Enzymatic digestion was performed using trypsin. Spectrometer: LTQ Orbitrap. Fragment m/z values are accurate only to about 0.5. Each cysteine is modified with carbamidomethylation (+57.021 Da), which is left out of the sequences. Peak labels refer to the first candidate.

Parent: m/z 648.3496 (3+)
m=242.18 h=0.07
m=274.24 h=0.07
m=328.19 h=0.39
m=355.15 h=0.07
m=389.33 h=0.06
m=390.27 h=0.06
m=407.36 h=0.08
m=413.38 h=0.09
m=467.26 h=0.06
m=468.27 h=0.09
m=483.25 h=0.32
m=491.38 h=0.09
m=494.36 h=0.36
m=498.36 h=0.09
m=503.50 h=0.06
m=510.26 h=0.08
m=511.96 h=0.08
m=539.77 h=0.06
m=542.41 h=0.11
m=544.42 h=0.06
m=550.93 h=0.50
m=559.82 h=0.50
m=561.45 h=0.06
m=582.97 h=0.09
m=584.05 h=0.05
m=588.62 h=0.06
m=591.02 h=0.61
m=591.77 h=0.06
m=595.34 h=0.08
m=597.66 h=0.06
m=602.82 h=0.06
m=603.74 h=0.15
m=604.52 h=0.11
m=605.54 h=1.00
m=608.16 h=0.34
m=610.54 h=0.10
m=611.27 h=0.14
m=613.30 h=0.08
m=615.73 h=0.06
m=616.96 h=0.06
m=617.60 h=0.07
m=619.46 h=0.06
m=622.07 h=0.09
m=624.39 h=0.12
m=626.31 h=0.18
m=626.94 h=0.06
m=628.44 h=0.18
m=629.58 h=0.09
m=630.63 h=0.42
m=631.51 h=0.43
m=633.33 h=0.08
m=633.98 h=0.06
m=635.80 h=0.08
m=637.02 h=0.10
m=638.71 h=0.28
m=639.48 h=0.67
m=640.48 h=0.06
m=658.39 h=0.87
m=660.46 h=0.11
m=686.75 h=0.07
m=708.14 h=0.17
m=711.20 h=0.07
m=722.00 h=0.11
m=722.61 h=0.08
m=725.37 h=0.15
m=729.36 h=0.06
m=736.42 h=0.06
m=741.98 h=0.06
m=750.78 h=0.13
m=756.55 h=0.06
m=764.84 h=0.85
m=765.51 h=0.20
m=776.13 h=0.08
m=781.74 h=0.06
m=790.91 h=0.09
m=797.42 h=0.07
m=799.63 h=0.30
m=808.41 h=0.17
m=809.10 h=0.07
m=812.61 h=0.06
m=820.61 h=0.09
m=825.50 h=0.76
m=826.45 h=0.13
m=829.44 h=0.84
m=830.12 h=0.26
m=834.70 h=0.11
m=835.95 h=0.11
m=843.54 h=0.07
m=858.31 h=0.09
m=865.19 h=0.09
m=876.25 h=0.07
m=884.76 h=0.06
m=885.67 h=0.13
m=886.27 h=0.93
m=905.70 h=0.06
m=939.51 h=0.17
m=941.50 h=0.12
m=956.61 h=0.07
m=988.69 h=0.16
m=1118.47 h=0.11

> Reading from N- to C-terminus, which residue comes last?
R = arginine.

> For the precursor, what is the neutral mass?
1942.027 Da, i.e. (m/z − 1.00728) × 3.

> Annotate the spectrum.
y2 = 328.19, y7 = 825.50, y8^2+ = 494.36, y9^2+ = 550.93, y10^2+ = 608.16, y12^2+ = 708.14, y13^2+ = 764.84, y14^2+ = 829.44, y15^2+ = 886.27, y15^3+ = 591.02, b6 = 628.44, b7 = 729.36, b8 = 843.54, b9 = 956.61, b10^2+ = 559.82, b15-H2O^2+ = 799.63, y7^2+ or b8-H2O^2+ = 413.38, b6-NH3 or y5-H2O = 611.27, b15^2+ or y7-NH3 = 808.41, b6 iso1 = 629.58, y7 iso1 = 826.45

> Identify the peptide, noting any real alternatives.
ATLENVTNLR[Label:13C(6)]PVGEDFR[Label:13C(6)] (confidence 99%)

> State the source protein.
CXXC motif containing zinc binding protein (Czib, Q8BHG2), residues 10 to 26.

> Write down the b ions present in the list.
b6, b7, b8, b9 and b10.

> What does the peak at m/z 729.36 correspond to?
The signal at m/z 729.36 is annotated b7: the first 7 residues (ATLENVT), charge 1+.

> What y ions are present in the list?
y2, y7, y8, y9, y10, y12, y13, y14 and y15.